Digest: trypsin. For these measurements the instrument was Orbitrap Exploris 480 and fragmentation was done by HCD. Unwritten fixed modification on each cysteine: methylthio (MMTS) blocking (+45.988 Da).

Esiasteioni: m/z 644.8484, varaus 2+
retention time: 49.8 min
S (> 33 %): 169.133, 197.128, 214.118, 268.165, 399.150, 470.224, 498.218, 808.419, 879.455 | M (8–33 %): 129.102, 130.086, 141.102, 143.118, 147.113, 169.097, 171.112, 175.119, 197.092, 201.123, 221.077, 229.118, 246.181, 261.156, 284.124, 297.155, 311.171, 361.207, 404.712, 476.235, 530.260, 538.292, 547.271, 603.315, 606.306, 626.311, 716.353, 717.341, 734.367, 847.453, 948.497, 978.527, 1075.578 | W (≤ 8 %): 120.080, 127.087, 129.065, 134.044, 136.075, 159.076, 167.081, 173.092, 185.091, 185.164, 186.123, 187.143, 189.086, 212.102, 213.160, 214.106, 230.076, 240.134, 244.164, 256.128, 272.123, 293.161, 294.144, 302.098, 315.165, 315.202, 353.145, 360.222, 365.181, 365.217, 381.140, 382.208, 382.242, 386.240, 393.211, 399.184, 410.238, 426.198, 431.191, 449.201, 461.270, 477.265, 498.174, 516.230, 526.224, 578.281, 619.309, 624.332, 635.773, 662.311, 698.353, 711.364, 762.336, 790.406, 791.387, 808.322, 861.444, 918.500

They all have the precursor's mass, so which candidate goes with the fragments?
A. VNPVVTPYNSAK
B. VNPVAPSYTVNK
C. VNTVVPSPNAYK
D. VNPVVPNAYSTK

Choice B, VNPVAPSYTVNK. Match counts for b and y ions: 8 for A, 15 for B, 5 for C and 8 for D.

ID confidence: very high, 99%
Peaks accounted for: 147.113 (y1), 261.156 (y2), 360.222 (y3), 461.270 (y4), 624.332 (y5), 711.364 (y6), 808.419 (y7), 404.712 (y7²⁺), 879.455 (y8), 978.527 (y9), 1075.578 (y10), 538.292 (y10²⁺), 214.118 (b2), 311.171 (b3), 410.238 (b4), 129.102 (y1-H2O), 130.086 (y1-NH3), 790.406 (y7-H2O), 791.387 (y7-NH3), 861.444 (y8-H2O), 197.092 (b2-NH3), 293.161 (b3-H2O), 294.144 (b3-NH3), 393.211 (b4-NH3), 186.123 (a2), 382.242 (a4), 256.128 (internal APS), 268.165 (internal PVA), 297.155 (internal TVN-H2O), 315.165 (internal TVN), 365.217 (internal PVAP), 382.208 (internal NPVA), 449.201 (internal PSYT), 662.311 (internal PSYTVN), 136.075 (imm(Y))